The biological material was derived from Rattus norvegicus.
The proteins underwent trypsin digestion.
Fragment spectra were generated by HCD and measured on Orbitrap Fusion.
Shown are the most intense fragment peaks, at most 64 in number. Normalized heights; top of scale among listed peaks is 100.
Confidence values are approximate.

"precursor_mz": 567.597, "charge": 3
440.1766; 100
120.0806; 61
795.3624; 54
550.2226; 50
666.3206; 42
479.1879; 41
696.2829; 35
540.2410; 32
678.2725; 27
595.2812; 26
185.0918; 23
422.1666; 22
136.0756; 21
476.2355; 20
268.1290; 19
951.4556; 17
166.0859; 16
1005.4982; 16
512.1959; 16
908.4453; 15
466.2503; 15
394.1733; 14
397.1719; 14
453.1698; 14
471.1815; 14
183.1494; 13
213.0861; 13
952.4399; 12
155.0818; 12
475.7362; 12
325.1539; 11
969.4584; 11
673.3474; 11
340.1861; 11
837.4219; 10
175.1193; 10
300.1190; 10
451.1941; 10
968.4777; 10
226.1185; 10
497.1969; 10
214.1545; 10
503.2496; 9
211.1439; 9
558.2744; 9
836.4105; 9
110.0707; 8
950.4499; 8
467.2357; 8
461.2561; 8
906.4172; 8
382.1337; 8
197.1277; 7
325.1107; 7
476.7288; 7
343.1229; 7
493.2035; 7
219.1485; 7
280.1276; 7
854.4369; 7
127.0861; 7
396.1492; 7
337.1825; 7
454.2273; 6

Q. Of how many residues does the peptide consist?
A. Length: 15 residues.

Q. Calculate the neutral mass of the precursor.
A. Result 1699.769 Da; calc: (m/z − 1.00728) × 3.

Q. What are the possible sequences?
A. {"DPPSDPSPLEAEYQR": "98%"}

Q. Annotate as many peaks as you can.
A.
m/z 175.1193: y1+
m/z 595.2812: y4+
m/z 666.3206: y5+
m/z 795.3624: y6+
m/z 908.4453: y7+
m/z 1005.4982: y8+
m/z 503.2496: y8++
m/z 213.0861: b2+
m/z 397.1719: b4+
m/z 512.1959: b5+
m/z 696.2829: b7+
m/z 906.4172: b9+
m/z 325.1539: y5-NH3++
m/z 678.2725: b7-H2O+
m/z 185.0918: a2+
m/z 300.1190: internal PSD
m/z 340.1861: internal PLE
m/z 136.0756: immonium Y

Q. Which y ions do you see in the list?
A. y1, y4, y5, y6, y7 and y8.